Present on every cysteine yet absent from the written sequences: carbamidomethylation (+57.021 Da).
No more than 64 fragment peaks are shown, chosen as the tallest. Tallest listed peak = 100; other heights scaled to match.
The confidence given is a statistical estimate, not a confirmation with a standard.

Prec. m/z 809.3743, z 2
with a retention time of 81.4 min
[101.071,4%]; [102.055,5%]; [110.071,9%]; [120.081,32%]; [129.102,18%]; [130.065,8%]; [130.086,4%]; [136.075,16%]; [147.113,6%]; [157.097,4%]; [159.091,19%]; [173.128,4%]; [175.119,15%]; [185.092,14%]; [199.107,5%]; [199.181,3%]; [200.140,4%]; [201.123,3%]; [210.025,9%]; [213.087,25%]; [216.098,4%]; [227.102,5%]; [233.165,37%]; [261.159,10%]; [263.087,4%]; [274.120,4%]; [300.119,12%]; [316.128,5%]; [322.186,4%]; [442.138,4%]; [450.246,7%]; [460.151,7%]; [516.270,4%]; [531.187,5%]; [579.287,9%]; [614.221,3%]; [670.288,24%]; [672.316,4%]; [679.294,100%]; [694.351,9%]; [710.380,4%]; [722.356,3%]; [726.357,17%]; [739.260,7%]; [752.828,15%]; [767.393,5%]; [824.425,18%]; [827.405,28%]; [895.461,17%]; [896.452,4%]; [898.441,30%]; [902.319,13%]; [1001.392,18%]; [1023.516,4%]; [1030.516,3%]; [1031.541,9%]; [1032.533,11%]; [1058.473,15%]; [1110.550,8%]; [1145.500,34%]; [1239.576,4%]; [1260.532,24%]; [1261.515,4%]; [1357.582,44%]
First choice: LFPDSCATFEQFR
Confidence: high
Formula: C73H104N18O22S
Precursor error: +2.9 ppm
Intensity explained: 64%
Bond coverage: 12 of 12
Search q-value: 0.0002
Protein: Ubiquitin-conjugating enzyme E2C-binding protein (AXG93_3036s1390, A0A176W8R7)
Location: 616-628
Protein's organism: Marchantia polymorpha
Precursor neutral mass: 1616.734 Da
Order taken from the database: none
Annotation: 679.294 = y(11)^2+ | 1357.582 = y(11) | 233.165 = a(2) | 1145.500 = y(9) | 120.081 = immonium F | 898.441 = y(7) | 827.405 = y(6) | 213.087 = PD internal | 1260.532 = y(10) | 670.288 = y(11)-18^2+ | 726.357 = y(5) | 752.828 = y(12)^2+ | 1058.473 = y(8) | 175.119 = y(1) | 185.092 = PD-28 internal | 300.119 = PDS internal | 261.159 = b(2) | 579.287 = y(4) | 460.151 = PDSC internal | 450.246 = y(3) | 531.187 = PDSCA internal | 102.055 = immonium E | 101.071 = immonium Q | 322.186 = y(2)

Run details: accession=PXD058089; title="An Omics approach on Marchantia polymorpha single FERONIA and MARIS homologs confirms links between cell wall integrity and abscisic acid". This sample is of Marchantia polymorpha origin. The protein sample was treated with trypsin for digestion. Instrument: Q Exactive Plus, HCD.